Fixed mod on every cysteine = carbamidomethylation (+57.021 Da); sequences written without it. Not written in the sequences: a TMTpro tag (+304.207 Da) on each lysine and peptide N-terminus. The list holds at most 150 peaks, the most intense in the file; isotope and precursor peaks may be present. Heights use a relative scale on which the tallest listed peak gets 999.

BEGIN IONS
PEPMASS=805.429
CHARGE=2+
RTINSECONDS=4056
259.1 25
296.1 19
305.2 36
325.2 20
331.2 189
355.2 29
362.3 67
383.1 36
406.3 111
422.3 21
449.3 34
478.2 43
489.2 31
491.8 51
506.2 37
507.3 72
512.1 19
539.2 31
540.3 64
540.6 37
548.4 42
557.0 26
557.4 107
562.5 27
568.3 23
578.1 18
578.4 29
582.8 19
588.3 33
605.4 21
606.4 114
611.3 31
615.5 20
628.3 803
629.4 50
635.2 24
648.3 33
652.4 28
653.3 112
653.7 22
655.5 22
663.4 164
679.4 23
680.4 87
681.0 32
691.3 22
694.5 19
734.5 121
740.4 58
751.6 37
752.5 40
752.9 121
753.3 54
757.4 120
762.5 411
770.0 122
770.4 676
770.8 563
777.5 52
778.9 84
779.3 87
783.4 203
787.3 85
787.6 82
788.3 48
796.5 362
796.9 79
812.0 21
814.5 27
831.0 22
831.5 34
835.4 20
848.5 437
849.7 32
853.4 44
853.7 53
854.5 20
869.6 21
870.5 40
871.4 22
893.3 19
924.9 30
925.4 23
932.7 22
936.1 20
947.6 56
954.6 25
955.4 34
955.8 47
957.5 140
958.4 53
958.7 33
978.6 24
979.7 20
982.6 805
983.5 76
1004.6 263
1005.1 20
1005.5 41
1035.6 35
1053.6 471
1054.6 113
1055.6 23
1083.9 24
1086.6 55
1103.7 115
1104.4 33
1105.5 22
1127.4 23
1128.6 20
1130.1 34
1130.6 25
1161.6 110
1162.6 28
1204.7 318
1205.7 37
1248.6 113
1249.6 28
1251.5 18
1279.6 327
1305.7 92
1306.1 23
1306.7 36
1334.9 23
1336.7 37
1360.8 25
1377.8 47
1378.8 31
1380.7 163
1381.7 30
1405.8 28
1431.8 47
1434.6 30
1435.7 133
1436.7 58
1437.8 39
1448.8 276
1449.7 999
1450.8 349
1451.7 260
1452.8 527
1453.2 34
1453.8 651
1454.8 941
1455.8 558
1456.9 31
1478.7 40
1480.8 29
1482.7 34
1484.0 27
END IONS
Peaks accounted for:
331.2  y3
362.3  b1
449.3  b2
478.2  a3
506.2  b3
540.3  y5-NH3
557.4  y5
611.3  y6-NH3
628.3  y6
629.4  y6 isotope
653.3  b4
757.4  y7
796.5  prec-H2O 2+
870.5  y8
871.4  y8 isotope
957.5  y9
958.4  y9 isotope
982.6  b7
983.5  b7 isotope
1035.6  b8-H2O
1053.6  b8
1054.6  b8 isotope
1086.6  y10-H2O
1161.6  y11
1162.6  y11 isotope
1248.6  y12
1249.6  y12 isotope
1279.6  b10
1336.7  b11
1435.7  b12
1436.7  b12 isotope
ID: GSGFSLEAPEGVR
Estimated confidence: 99%
Modified residues: only the fixed ones
Elemental formula: C64[13C]7H113N17[15N]2O23
Theoretical neutral mass: 1608.8432 Da
Cleavages seen: 11 of 12
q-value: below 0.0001
Observed mass: 1608.843 Da
Order not fixed by the main ion series: P9-E10

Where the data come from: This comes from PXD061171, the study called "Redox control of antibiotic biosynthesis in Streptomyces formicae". Organism: Streptomyces formicae. Sample conditions: material: whole-cell biomass; medium: SFM agar; time: 5 days growth. Protease used: trypsin. Fragment spectra were generated by CID and measured on Orbitrap Eclipse. Fragment m/z values are accurate only to about 0.5.